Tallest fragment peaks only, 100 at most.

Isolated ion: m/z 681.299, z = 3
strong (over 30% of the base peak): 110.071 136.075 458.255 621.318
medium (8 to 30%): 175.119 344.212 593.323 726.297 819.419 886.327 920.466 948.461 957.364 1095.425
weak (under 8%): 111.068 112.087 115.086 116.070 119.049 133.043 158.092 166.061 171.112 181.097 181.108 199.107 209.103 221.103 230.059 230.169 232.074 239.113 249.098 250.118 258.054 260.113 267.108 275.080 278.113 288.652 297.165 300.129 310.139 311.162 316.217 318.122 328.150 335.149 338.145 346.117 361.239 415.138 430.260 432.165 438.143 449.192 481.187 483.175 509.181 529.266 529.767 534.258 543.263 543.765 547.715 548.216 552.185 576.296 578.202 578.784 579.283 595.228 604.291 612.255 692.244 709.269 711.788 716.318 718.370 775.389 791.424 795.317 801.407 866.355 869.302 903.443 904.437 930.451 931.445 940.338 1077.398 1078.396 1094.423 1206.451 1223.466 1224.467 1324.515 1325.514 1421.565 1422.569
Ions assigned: y1 +R (175.119), y2 +C(+57.02) (335.149), y3 +N (449.192), y4 +Y (612.255), y5 +N (726.297), y6 +C(+57.02) (886.327), y7 +A (957.364), y8 +H (1094.423), y8^2 (547.715), y9 +E (1223.466), y10 +T (1324.515), y11 +P (1421.565), b1 +(+229.16)-N (344.212), b2 +N (458.255), b3 +Y (621.318), b4 +P (718.370), b5 +T (819.419), b6 +E (948.461), b7^2 +H (543.263), b8^2 +A (578.784), y1-NH3 (158.092), y2-NH3 (318.122), y3-NH3 (432.165), y4-NH3 (595.228), y5-NH3 (709.269), y6-NH3 (869.302), y7-NH3 (940.338), y8-NH3 (1077.398), b3-NH3 (604.291), b5-H2O (801.407), b6-H2O (930.451), b7-H2O^2 (534.258), a1 (316.217), a2 (430.260), a3 (593.323), a5 (791.424), a6 (920.466), int. PT-CO (171.112), int. PT-H2O (181.097), int. HA-CO (181.108), int. PT (199.107), int. HA (209.103), int. AC(+57.02) (232.074), int. EH-CO (239.113), int. EH-H2O (249.098), int. NY-CO (250.118), int. EH (267.108), int. C(+57.02)N (275.080), int. NY (278.113), int. PTE-H2O (310.139), int. PTE (328.150), int. EHA (338.145), int. AC(+57.02)N (346.117), int. C(+57.02)NY (438.143), int. HAC(+57.02)N (483.175), int. AC(+57.02)NY (509.181), int. C(+57.02)NYN (552.185), imm(H) (110.071), imm(R-NH3) (112.087), imm(C(cam)) (133.043), imm(Y) (136.075), tag ion (230.169), b7^2 isotope (543.765), y8^2 isotope (548.216), b8^2 isotope (579.283), y8-NH3 isotope (1078.396), y8 isotope (1095.425), y9 isotope (1224.467)
Candidates, best first:
1) (+229.16)-NNYPTEHAC(+57.02)NYNC(+57.02)R (secure)
Chemical formula: C81[13C]4H125N26[15N]O28S2
Share of listed intensity explained: 90%
Organism: Drosophila melanogaster
Neutral mass: 2040.875 Da

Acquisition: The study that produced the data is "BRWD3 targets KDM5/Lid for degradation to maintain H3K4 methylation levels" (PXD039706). The sample is from Drosophila melanogaster. The sample: material: embryos; time: 18-24 h after egg laying; extract: anti-HA immunoprecipitation; mixed conditions: BRWD3-HA IP and Oregon-R control IP, 3 replicates each. Digestion protease: trypsin. Setup: Orbitrap Fusion, HCD.